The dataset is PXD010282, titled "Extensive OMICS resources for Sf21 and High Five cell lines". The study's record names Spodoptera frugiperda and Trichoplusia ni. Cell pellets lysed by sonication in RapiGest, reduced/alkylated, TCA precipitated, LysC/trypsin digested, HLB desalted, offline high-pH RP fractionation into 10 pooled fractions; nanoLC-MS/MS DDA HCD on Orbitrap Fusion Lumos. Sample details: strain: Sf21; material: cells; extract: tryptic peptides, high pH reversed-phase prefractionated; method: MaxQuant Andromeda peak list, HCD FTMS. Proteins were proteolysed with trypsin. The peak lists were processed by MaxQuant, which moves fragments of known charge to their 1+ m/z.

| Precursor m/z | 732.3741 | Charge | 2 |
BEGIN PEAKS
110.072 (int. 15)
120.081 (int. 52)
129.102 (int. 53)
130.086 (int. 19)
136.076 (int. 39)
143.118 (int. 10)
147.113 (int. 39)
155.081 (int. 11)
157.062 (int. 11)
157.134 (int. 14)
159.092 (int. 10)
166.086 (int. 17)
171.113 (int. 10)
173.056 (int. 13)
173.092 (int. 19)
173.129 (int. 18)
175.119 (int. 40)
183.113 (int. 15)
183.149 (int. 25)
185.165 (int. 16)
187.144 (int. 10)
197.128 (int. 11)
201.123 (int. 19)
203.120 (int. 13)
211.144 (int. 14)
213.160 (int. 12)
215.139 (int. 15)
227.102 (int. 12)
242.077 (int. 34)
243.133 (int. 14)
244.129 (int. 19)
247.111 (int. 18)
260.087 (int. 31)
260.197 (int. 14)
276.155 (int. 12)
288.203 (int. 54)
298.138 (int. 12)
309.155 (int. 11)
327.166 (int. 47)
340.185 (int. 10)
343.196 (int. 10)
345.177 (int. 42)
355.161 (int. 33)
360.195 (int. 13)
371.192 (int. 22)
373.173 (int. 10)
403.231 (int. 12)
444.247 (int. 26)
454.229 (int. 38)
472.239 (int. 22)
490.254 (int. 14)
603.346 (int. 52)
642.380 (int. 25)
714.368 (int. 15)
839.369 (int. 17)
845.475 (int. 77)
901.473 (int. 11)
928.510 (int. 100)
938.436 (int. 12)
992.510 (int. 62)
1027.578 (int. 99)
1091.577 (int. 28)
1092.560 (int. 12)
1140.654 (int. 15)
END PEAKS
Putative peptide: GN(deam)SIVM(ox)LESLDRI, confident, 98%
Elemental formula: C61H106N16O23S; Calculated monoisotopic mass: 1462.7337 Da; Error: -0.1 ppm; Explained intensity: 47%; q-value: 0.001; Protein match: Small nuclear ribonucleoprotein G (LOC118280594, A0A2H1X0T2); Location: 64-76; Order not shown by the fragments: G1-N2, L7-E8, S9-L10, R12-I13
Fragment assignments:
mz,ion
173.056,b2
242.077,b3-H2O
260.087,b3
288.203,y2
345.177,a4
355.161,b4-H2O
360.195,IVM(ox) internal
373.173,b4
403.231,y3
444.247,a5
454.229,b5-H2O
472.239,b5
603.346,y5
845.475,y7
928.510,y8-CH4SO
992.510,y8
1027.578,y9-CH4SO
1091.577,y9